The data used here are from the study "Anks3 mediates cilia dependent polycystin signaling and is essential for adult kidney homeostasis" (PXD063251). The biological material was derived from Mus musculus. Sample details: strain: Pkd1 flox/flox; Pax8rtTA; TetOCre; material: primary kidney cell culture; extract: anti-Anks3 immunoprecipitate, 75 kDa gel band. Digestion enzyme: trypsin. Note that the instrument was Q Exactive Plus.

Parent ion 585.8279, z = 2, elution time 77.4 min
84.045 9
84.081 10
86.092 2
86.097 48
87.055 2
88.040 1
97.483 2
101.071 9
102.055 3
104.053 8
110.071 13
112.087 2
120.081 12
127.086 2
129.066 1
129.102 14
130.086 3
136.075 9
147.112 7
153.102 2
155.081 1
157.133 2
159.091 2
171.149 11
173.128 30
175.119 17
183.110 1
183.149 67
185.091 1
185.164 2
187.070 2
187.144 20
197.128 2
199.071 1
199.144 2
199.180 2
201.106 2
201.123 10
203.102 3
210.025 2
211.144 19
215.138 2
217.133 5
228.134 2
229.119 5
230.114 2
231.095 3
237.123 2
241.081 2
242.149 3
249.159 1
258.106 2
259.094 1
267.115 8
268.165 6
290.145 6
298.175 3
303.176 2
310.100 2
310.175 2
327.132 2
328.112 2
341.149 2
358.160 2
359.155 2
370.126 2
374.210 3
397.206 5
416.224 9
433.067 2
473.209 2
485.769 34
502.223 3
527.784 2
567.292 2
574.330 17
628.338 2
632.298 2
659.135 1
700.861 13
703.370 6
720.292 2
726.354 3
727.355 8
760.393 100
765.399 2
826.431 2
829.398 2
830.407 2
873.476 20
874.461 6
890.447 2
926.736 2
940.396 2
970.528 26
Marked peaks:
y7 760.39
internal LP-CO 183.15
imm. L/I 86.10
y9^2 485.77
a2 173.13
y9 970.53
y8 873.48
internal LP 211.14
y1 175.12
y5 574.33
b2 201.12
imm. E-H2O 84.05
imm. Q 101.07
y6 703.37
internal PIG 268.17
internal PIGE 397.21
y3 374.21
b3 298.18
imm. E 102.06
internal GE 187.07
imm. R-NH3 112.09
y2 303.18
b2-H2O 183.11
Candidates:
1) SLPIGESLAQR	near certain
Elemental formula: C50H87N15O17 | Share of listed intensity explained: 62% | Bond coverage: 8 of 10 | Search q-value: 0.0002 | Protein: Small ribosomal subunit protein mS39 (Ptcd3, Q14C51) | Protein positions: 638-648 | Organism: Mus musculus | Observed mass: 1169.641 Da | Termini: one end was not made by the enzyme